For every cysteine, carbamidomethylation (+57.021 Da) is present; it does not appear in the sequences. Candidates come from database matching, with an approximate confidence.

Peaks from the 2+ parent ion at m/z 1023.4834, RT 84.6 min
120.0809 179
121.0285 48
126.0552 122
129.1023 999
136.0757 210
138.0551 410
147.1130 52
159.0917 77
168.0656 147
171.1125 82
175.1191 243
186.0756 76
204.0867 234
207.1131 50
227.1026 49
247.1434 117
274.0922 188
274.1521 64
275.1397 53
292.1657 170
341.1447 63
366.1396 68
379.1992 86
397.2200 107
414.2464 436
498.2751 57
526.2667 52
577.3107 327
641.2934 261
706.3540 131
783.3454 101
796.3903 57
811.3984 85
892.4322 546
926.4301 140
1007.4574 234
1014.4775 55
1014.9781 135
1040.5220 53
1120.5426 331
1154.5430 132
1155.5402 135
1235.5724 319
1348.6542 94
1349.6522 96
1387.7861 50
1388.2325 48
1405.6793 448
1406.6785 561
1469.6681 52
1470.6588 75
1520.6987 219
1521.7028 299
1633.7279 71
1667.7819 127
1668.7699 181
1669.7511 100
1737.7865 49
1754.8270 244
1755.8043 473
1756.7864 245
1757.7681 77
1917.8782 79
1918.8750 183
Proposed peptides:
1) KYSFDGLDLDWEYPAAR: 99%
Calculated mass: 2044.9531 Da
Precursor error: -0.4 ppm
Share of listed intensity explained: 60%
Backbone bonds with an ion: 14 of 16
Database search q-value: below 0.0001
Neutral mass: 2044.952 Da
Order not shown by the fragments: P14-A16
Peak assignments:
* 175.1191 = y1
* 414.2464 = y4
* 577.3107 = y5
* 706.3540 = y6
* 892.4322 = y7
* 1007.4574 = y8
* 1120.5426 = y9
* 1235.5724 = y10
* 1348.6542 = y11
* 1405.6793 = y12
* 1520.6987 = y13
* 1667.7819 = y14
* 1917.8782 = y16
* 292.1657 = b2
* 379.1992 = b3
* 526.2667 = b4
* 641.2934 = b5
* 811.3984 = b7
* 926.4301 = b8
* 1154.5430 = b10
* 1469.6681 = b12
* 397.2200 = y4-NH3
* 1737.7865 = y15-NH3
* 274.1521 = b2-H2O
* 275.1397 = b2-NH3
* 498.2751 = a4
* 1014.4775 = p-H2O 2+
* 1014.9781 = p-NH3 2+
* 171.1125 = internal-GL
* 120.0809 = imm(F)
* 136.0757 = imm(Y)
* 159.0917 = imm(W)
* 1155.5402 = b10 isotope
* 1349.6522 = y11 isotope
* 1406.6785 = y12 isotope
* 1470.6588 = b12 isotope
* 1521.7028 = y13 isotope

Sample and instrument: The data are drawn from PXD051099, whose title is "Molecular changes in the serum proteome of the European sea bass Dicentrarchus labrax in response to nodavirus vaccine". Organism: Dicentrarchus labrax. Proteins were subjected to digestion with trypsin. Source instrument: Orbitrap Exploris 480.